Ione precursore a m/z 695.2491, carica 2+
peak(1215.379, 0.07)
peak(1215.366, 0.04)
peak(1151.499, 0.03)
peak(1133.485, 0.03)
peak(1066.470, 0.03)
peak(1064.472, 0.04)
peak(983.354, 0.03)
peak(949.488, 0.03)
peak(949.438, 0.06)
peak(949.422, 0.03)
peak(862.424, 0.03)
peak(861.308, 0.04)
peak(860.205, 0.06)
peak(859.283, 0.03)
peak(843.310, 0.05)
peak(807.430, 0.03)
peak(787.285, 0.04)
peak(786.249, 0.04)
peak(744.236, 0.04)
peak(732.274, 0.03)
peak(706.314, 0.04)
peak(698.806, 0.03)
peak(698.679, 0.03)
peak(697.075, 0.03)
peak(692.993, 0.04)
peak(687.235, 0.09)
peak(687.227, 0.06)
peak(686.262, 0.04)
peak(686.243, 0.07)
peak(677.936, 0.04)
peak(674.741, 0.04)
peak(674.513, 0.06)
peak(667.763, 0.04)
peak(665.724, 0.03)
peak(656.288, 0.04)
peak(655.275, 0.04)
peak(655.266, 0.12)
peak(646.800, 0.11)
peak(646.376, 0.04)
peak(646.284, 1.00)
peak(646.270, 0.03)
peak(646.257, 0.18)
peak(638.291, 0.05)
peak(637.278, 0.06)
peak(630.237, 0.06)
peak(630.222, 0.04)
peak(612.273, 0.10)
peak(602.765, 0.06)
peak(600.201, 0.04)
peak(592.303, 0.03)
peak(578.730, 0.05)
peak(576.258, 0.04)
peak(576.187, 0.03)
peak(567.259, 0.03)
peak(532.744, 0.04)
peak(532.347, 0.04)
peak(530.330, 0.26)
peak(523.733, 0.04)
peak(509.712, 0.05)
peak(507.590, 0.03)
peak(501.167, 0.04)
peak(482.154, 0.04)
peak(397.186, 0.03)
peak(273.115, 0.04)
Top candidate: Y[+79.9663]EREQY[+79.9663]ADR - 90%
Elemental formula: C52H78N16O25P2 | Precursor error: +2.7 ppm | Matched intensity: 12% | Bonds covered: 3 of 8 | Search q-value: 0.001 | Protein: RNA-binding protein 4 (RBM4, Q9BWF3) | Protein positions: 350-358 | Taxon: Homo sapiens | Order not shown by the fragments: Y1-R3, Q5-D8
Ions assigned:
peak(1215.379, 0.07) (b8)
peak(1215.366, 0.04) (unassigned)
peak(1151.499, 0.03) (unassigned)
peak(1133.485, 0.03) (unassigned)
peak(1066.470, 0.03) (unassigned)
peak(1064.472, 0.04) (unassigned)
peak(983.354, 0.03) (unassigned)
peak(949.488, 0.03) (unassigned)
peak(949.438, 0.06) (unassigned)
peak(949.422, 0.03) (unassigned)
peak(862.424, 0.03) (unassigned)
peak(861.308, 0.04) (y6)
peak(860.205, 0.06) (unassigned)
peak(859.283, 0.03) (unassigned)
peak(843.310, 0.05) (y6-H2O)
peak(807.430, 0.03) (unassigned)
peak(787.285, 0.04) (unassigned)
peak(786.249, 0.04) (unassigned)
peak(744.236, 0.04) (unassigned)
peak(732.274, 0.03) (y5)
peak(706.314, 0.04) (unassigned)
peak(698.806, 0.03) (unassigned)
peak(698.679, 0.03) (unassigned)
peak(697.075, 0.03) (unassigned)
peak(692.993, 0.04) (unassigned)
peak(687.235, 0.09) (unassigned)
peak(687.227, 0.06) (unassigned)
peak(686.262, 0.04) (unassigned)
peak(686.243, 0.07) (p-H2O²⁺)
peak(677.936, 0.04) (unassigned)
peak(674.741, 0.04) (unassigned)
peak(674.513, 0.06) (unassigned)
peak(667.763, 0.04) (unassigned)
peak(665.724, 0.03) (unassigned)
peak(656.288, 0.04) (unassigned)
peak(655.275, 0.04) (unassigned)
peak(655.266, 0.12) (unassigned)
peak(646.800, 0.11) (unassigned)
peak(646.376, 0.04) (unassigned)
peak(646.284, 1.00) (unassigned)
peak(646.270, 0.03) (unassigned)
peak(646.257, 0.18) (p-H3PO4²⁺)
peak(638.291, 0.05) (unassigned)
peak(637.278, 0.06) (unassigned)
peak(630.237, 0.06) (unassigned)
peak(630.222, 0.04) (unassigned)
peak(612.273, 0.10) (unassigned)
peak(602.765, 0.06) (unassigned)
peak(600.201, 0.04) (unassigned)
peak(592.303, 0.03) (unassigned)
peak(578.730, 0.05) (unassigned)
peak(576.258, 0.04) (unassigned)
peak(576.187, 0.03) (unassigned)
peak(567.259, 0.03) (unassigned)
peak(532.744, 0.04) (unassigned)
peak(532.347, 0.04) (unassigned)
peak(530.330, 0.26) (unassigned)
peak(523.733, 0.04) (unassigned)
peak(509.712, 0.05) (unassigned)
peak(507.590, 0.03) (unassigned)
peak(501.167, 0.04) (unassigned)
peak(482.154, 0.04) (unassigned)
peak(397.186, 0.03) (unassigned)
peak(273.115, 0.04) (y2-NH3)

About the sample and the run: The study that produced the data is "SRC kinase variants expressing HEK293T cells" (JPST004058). Sample: Homo sapiens. Conditions of this sample: strain: HEK293T; material: cell lysate; extract: TiO2 phosphopeptide enrichment. The peptides come from proteins digested with trypsin.